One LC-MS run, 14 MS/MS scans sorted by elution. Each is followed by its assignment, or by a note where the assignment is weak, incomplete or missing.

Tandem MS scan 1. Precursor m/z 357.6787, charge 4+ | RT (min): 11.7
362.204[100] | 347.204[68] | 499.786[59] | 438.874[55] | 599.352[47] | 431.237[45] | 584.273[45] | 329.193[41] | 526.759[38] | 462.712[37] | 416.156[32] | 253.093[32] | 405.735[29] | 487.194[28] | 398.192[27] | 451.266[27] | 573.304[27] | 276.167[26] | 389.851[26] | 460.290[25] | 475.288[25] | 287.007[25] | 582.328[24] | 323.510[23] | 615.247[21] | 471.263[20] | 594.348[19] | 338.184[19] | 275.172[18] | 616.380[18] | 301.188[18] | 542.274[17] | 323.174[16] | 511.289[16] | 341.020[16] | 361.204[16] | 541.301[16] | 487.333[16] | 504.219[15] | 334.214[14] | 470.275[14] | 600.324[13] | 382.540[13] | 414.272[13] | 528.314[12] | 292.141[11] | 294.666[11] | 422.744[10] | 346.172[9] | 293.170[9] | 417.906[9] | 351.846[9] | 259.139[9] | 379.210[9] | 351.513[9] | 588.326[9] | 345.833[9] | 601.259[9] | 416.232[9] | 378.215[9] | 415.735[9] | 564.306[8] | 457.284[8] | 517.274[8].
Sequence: LFDKEYGREDR
Assignment confidence: 0.55
Fragment assignments: y(6)(2+) (398.192), y(7)(2+) (462.712), y(8)(2+) (526.759), y(8)(3+) (351.513), y(9)(2+) (584.273), y(9)(3+) (389.851), y(10)(3+) (438.874), y(8)(3+)+i (351.846)
Another precursor seems to contribute: KATLNAISAGK, charge 3, m/z 358.55; its peaks: y(3) (275.172), b(3) (301.188), y(4) (362.204), b(4) (414.272), y(5) (475.288), b(5) (528.314), b(6) (599.352)

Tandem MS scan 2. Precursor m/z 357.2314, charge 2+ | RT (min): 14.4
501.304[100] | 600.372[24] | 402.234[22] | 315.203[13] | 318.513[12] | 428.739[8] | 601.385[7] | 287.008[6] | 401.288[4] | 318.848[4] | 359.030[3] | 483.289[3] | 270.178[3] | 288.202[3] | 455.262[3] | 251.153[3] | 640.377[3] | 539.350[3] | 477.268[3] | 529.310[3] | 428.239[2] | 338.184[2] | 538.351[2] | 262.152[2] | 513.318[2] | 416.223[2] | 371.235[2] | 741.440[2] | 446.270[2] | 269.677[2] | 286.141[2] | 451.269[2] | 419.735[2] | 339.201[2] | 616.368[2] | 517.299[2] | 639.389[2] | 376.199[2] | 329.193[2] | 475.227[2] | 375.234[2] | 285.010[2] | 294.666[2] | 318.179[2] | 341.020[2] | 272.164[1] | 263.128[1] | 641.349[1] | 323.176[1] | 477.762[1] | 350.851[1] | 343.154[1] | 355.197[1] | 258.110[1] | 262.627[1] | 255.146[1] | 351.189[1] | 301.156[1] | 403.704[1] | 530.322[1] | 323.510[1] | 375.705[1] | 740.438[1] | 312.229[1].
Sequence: LVVSAPK
Assignment confidence: 0.25
Also possible: LVVASPK 0.10
More than one sequence is compatible with the scan.
Fragment assignments, taking the likeliest candidate: y(3) (315.203), y(4) (402.234), y(5) (501.304), y(5)(2+) (251.153), y(6) (600.372), b(3) (312.229), y(5)-H2O (483.289), internal VSAP (355.197)

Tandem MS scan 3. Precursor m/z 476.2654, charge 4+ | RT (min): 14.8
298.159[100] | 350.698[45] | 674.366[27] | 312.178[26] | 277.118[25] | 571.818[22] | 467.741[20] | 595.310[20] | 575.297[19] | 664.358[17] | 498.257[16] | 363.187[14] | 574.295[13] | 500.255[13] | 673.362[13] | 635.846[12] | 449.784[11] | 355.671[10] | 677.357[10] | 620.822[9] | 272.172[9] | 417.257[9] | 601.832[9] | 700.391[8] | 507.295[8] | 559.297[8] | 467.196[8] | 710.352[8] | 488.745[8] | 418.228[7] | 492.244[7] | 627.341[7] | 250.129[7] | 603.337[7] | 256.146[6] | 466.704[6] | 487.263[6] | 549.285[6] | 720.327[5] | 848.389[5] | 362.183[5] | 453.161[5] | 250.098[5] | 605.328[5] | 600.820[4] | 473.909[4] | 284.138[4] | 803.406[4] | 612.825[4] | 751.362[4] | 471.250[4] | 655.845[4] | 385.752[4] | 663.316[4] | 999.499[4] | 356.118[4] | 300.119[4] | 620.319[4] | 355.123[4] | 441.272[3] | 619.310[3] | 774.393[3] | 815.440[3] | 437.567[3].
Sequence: LLKGAPVSHPSDPWNKR
Assignment confidence: 0.90
Explained intensity: 16%
Order taken from the database: G4-A5, P6-H9, P10-D12, N15-R17
Fragment assignments: y(3) (417.257), y(4) (603.337), y(5) (700.391), y(5)(2+) (350.698), y(8) (999.499), y(8)(2+) (500.255), y(12)(3+) (473.909), y(14)(2+) (774.393), y(15)(3+) (559.297), b(12)(2+) (601.832)

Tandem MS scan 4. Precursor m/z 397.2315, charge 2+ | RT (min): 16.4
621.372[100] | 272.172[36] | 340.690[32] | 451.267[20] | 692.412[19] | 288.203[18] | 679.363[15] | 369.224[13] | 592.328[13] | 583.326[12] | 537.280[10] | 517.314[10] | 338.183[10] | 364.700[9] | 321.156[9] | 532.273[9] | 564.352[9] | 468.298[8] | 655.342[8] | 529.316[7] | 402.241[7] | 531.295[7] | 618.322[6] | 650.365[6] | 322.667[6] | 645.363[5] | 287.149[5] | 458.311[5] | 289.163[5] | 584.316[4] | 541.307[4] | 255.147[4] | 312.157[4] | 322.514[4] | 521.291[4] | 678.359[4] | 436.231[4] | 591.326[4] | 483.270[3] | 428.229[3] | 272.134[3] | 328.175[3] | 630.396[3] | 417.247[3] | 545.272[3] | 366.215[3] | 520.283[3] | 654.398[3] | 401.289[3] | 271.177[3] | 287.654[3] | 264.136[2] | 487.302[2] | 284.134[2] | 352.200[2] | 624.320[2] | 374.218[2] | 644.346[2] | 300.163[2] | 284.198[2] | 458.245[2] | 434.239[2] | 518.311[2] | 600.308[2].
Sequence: TAGLIYR
Assignment confidence: 0.95
Explained intensity: 33%
Order taken from the database: Y6-R7
Fragment assignments: y(2) (338.183), y(3) (451.267), y(4) (564.352), y(5) (621.372), y(6) (692.412), y(2)-NH3 (321.156), y(3)-NH3 (434.239), internal GLI (284.198)

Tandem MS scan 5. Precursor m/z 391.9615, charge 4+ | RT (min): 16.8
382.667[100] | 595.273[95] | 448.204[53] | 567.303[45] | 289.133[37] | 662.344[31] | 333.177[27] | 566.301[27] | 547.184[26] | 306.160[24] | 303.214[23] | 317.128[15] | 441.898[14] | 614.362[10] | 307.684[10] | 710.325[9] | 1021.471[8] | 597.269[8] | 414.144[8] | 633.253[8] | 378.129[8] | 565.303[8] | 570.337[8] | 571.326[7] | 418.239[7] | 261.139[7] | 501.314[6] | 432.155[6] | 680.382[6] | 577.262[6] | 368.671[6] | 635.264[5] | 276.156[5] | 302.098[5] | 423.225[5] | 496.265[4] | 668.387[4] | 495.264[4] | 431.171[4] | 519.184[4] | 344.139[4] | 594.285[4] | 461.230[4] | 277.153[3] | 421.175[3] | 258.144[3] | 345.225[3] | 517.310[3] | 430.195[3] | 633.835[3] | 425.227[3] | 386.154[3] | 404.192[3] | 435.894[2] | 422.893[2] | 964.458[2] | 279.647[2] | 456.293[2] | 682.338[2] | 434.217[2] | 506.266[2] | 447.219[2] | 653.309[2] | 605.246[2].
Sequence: GAIGGYRFEPVDKR
Assignment confidence: 0.90
Explained intensity: 14%
Order taken from the database: G1-I3, G5-E9, K13-R14
Fragment assignments: y(2) (303.214), y(3) (418.239), y(4) (517.310), y(5) (614.362), y(5)(2+) (307.684), y(10)(2+) (633.835), y(10)(3+) (422.893), y(11)(2+) (662.344), y(11)(3+) (441.898)

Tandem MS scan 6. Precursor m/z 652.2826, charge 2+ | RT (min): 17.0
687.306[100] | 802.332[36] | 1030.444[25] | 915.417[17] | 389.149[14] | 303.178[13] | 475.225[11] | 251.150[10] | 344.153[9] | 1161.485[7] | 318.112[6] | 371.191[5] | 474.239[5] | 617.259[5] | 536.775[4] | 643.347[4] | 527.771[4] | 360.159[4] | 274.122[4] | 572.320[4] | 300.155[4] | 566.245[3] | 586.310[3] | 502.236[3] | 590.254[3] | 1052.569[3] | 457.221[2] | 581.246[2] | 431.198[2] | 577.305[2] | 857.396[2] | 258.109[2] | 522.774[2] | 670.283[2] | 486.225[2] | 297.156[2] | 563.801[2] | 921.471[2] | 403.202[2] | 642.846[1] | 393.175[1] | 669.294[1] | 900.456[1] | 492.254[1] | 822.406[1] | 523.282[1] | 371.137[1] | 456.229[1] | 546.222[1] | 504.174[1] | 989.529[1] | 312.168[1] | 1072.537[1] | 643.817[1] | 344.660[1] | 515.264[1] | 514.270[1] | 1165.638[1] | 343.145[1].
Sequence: AAMDLDPDGDGAR
Assignment confidence: 0.99
Explained intensity: 76%
Order taken from the database: G9-D10, G11-R13
Fragment assignments: y(3) (303.178), y(5) (475.225), y(6) (590.254), y(7) (687.306), y(7)(2+) (344.153), y(8) (802.332), y(9) (915.417), y(10) (1030.444), y(11) (1161.485), y(11)(2+) (581.246), b(3) (274.122), b(4) (389.149), b(5) (502.236), b(6) (617.259), y(7)-H2O (669.294), y(7)-NH3 (670.283), b(4)-H2O (371.137), a(5) (474.239), internal AMD (318.112), internal MDL (360.159), internal AMDL (431.198)

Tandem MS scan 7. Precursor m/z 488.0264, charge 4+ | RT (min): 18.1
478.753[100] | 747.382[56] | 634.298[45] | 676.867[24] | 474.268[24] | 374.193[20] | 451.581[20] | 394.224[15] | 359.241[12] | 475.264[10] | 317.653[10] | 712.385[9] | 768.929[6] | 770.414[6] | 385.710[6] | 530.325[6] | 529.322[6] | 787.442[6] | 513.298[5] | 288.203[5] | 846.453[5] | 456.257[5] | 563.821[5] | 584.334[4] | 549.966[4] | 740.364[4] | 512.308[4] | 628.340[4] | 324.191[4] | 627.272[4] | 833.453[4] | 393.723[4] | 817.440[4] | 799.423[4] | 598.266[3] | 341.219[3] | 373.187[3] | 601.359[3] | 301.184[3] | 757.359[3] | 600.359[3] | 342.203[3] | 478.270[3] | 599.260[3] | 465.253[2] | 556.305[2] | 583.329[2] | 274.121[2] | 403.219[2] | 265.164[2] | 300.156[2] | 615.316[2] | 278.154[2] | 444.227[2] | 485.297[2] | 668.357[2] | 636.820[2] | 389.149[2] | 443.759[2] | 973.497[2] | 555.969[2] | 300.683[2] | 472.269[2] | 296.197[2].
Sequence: LAVELAPESKPETVPGRR
Assignment confidence: 0.90
Explained intensity: 18%
Order taken from the database: L1-V3, S9-K10, P11-V14, P15-R18
Fragment assignments: y(4) (485.297), y(8)(2+) (456.257), y(10)(2+) (563.821), y(11)(2+) (628.340), y(12)(2+) (676.867), y(12)(3+) (451.581), y(13)(2+) (712.385), y(13)(3+) (475.264), y(14)(2+) (768.929), y(15)(2+) (833.453), y(15)(3+) (555.969), y(12)-NH3(2+) (668.357), y(15)(3+)+i (556.305)

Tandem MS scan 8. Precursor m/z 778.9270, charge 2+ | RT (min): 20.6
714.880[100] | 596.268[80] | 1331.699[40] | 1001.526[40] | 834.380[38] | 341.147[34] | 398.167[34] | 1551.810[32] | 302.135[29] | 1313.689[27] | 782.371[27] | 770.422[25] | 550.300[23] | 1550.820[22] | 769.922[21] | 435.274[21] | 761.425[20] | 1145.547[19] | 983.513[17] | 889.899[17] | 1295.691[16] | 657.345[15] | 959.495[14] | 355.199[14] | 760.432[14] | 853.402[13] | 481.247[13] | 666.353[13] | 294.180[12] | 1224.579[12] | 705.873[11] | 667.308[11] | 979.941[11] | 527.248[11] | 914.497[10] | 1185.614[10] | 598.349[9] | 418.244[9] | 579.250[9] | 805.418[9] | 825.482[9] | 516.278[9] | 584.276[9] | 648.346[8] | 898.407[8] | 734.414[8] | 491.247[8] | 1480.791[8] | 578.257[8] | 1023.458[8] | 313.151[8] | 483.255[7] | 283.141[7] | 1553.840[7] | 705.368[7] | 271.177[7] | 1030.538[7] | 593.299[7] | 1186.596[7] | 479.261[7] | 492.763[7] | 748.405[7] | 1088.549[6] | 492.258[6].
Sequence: KPPFFDNLPKEPK
Assignment confidence: 0.99
Explained intensity: 28%
Order taken from the database: P3-D6, N7-L8, P9-E11
Fragment assignments: y(5) (598.349), y(7) (825.482), y(11) (1331.699), y(11)(2+) (666.353), y(12)(2+) (714.880), b(8) (959.495), b(11) (1313.689), b(11)(2+) (657.345), b(12)(2+) (705.873), y(3)-H2O (355.199), b(11)-H2O(2+) (648.346), prec-H2O(2+) (769.922), prec-H2O(2+)+i (770.422)

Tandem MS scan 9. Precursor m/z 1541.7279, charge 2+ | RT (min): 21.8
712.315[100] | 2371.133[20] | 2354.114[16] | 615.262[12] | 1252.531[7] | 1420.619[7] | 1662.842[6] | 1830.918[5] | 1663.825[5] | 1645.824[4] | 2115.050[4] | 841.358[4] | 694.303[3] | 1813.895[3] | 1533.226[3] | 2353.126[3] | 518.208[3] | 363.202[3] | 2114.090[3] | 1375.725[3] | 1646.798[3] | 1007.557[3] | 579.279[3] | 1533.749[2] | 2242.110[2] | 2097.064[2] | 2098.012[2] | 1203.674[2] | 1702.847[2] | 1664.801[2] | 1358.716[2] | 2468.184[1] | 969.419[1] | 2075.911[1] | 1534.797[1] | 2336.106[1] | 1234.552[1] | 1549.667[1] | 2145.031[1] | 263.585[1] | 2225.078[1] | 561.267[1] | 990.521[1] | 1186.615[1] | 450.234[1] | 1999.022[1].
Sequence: QVTGPADKPLPVGDSAEPAPADGAEPPPASED
Assignment confidence: 0.90
Explained intensity: 88%
Order taken from the database: Q1-L10, P11-V12, G13-D14, S15-A16, P18-A19, P20-A21, G23-A24, P28-D32
Fragment assignments: y(5) (518.208), y(6) (615.262), y(7) (712.315), y(8) (841.358), y(10) (969.419), y(13) (1252.531), y(15) (1420.619), y(16) (1549.667), y(22) (2075.911), b(10) (1007.557), b(12) (1203.674), b(14) (1375.725), b(17) (1662.842), b(19) (1830.918), b(21) (1999.022), b(24) (2242.110), b(25) (2371.133), b(26) (2468.184), y(7)-H2O (694.303), b(10)-NH3 (990.521), b(14)-NH3 (1358.716), b(17)-NH3 (1645.824), b(19)-NH3 (1813.895), b(24)-NH3 (2225.078), b(25)-H2O (2353.126), b(25)-NH3 (2354.114), prec-NH3(2+) (1533.226), internal PPPA (363.202), internal PPPAS (450.234), internal PPPASE (579.279)

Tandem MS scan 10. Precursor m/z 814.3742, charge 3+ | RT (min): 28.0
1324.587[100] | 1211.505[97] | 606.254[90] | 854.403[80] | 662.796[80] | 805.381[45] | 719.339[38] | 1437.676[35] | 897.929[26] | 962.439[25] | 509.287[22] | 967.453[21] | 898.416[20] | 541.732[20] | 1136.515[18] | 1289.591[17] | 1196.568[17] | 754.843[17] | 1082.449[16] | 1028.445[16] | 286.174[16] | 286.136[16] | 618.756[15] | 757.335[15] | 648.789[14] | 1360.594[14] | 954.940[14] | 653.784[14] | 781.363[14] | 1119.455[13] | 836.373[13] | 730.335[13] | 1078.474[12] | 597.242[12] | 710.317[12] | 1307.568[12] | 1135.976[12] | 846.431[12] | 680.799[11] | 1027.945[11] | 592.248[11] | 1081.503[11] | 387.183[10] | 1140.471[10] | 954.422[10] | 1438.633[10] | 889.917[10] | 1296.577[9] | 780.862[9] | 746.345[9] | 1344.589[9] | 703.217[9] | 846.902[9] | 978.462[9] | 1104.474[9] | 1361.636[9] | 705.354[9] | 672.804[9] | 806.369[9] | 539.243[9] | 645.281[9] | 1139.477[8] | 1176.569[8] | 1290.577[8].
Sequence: VADTMESFTVAGIDSTHDEM[+15.9949]LR
Assignment confidence: 0.90
Explained intensity: 27%
Order taken from the database: V1-A2, G12-I13, S15-R22
Fragment assignments: y(9) (1119.455), y(11) (1289.591), y(11)(2+) (645.281), y(12) (1360.594), y(12)(2+) (680.799), y(13)(2+) (730.335), y(14)(2+) (780.862), y(15)(2+) (854.403), y(16)(2+) (897.929), y(17)(2+) (962.439), y(18)(2+) (1027.945), y(19)(2+) (1078.474), y(20)(2+) (1135.976), b(3) (286.136), b(4) (387.183), b(10) (1081.503), b(14) (1437.676), y(14)(2+)+i (781.363), y(18)(2+)+i (1028.445)

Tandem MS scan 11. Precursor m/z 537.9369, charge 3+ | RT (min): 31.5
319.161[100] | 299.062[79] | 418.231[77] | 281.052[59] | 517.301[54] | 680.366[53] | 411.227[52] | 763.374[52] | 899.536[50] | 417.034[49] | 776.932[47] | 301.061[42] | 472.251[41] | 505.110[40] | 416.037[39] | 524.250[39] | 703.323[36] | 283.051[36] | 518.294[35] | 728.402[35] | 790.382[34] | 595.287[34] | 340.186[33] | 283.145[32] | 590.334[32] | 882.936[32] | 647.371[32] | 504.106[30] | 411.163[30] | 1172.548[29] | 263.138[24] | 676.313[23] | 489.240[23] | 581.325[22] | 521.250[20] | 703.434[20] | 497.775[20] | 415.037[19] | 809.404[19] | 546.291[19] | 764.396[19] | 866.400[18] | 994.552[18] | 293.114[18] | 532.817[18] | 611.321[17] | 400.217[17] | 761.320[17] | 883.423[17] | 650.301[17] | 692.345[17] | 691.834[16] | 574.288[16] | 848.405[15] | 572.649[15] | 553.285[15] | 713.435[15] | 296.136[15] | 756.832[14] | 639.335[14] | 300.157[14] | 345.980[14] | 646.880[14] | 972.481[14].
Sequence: none found

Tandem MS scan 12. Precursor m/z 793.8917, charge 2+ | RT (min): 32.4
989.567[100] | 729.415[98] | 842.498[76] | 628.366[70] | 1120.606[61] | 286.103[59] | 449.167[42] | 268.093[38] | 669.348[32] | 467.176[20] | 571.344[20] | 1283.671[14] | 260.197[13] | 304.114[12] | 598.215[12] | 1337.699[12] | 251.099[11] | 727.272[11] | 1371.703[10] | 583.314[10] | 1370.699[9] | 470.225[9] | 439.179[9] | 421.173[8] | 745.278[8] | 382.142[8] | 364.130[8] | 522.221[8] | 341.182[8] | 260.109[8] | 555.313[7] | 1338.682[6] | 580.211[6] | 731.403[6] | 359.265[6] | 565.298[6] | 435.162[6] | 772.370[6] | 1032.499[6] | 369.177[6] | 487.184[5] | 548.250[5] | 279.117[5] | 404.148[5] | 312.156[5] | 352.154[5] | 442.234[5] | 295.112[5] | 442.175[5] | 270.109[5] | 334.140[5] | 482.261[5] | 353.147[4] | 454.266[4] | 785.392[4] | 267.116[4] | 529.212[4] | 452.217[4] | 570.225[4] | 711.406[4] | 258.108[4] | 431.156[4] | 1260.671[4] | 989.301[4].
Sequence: DTSYMFITGPDVIK
Assignment confidence: 0.99
Explained intensity: 73%
Order taken from the database: D1-T2, P10-D11, I13-K14
Fragment assignments: y(2) (260.197), y(3) (359.265), y(5) (571.344), y(6) (628.366), y(7) (729.415), y(8) (842.498), y(9) (989.567), y(10) (1120.606), y(11) (1283.671), y(12) (1370.699), b(3) (304.114), b(4) (467.176), b(5) (598.215), b(6) (745.278), y(7)-H2O (711.406), b(3)-H2O (286.103), b(4)-H2O (449.167), b(5)-H2O (580.211), b(6)-H2O (727.272), a(4) (439.179), a(5) (570.225), internal YM-CO (267.116), internal GPD (270.109), internal MF (279.117), internal YM (295.112), internal PDV (312.156), internal SYM-H2O (364.130), internal GPDV (369.177), internal SYM (382.142), internal SYMF (529.212), y(12)+i (1371.703)

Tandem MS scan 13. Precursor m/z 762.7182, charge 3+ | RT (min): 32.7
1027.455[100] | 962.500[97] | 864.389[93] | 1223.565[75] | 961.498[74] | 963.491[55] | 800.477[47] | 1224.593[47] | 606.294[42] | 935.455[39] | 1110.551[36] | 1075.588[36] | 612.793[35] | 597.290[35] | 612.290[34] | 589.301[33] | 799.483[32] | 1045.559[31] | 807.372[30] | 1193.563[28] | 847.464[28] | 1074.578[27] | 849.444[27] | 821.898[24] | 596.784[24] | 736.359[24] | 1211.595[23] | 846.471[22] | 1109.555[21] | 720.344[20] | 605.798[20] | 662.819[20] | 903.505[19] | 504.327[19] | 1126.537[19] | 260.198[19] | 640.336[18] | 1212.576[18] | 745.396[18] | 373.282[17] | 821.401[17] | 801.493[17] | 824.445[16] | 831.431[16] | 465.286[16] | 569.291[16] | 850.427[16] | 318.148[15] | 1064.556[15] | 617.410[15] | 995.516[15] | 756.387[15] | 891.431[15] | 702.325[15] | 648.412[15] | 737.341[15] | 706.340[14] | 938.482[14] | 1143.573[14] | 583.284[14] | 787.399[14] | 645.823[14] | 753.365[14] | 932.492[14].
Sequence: LLYATSEALTPVYGSMEDAVR
Assignment confidence: 0.90
Explained intensity: 31%
Order taken from the database: L1-A8, E17-R21
Fragment assignments: y(5) (589.301), y(6) (720.344), y(7) (807.372), y(8) (864.389), y(9) (1027.455), y(10) (1126.537), y(11) (1223.565), y(11)(2+) (612.290), y(12)(2+) (662.819), b(8) (849.444), y(6)-H2O (702.325), b(8)-H2O (831.431), b(10)-H2O (1045.559), prec(2+) (1143.573), y(11)(2+)+i (612.793)

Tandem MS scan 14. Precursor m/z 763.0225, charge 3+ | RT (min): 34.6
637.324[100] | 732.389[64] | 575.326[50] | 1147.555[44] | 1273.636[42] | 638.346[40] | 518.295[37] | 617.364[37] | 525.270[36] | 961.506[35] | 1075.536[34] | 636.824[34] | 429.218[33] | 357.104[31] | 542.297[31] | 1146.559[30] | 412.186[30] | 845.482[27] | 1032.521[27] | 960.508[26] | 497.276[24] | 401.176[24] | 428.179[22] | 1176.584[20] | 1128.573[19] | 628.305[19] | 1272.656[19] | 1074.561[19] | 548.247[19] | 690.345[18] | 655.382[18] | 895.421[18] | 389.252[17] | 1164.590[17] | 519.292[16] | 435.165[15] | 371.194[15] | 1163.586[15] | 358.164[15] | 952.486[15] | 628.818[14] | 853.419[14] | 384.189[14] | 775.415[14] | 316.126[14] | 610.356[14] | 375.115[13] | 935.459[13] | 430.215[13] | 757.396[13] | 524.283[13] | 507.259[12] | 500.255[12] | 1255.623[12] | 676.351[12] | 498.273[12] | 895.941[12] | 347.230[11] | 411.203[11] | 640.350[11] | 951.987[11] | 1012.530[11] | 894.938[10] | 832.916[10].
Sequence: unidentified
Several fragments fit a peptide of similar m/z: SGGNLLLLDEPTNDLDVETLR, charge 3, m/z 762.06; its peaks: b(4) (316.126), y(3) (389.252), y(4) (518.295), b(6) (542.297), y(5) (617.364), b(7) (655.382), y(6) (732.389), b(10) (1012.530)

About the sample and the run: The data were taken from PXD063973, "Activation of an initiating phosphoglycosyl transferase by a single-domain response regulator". Species: Myxococcus xanthus DK 1622. The sample: strain: DK1622 background; material: cells. The protease used was trypsin. The measurements used Orbitrap Exploris 480 as the mass spectrometer and HCD for fragmentation.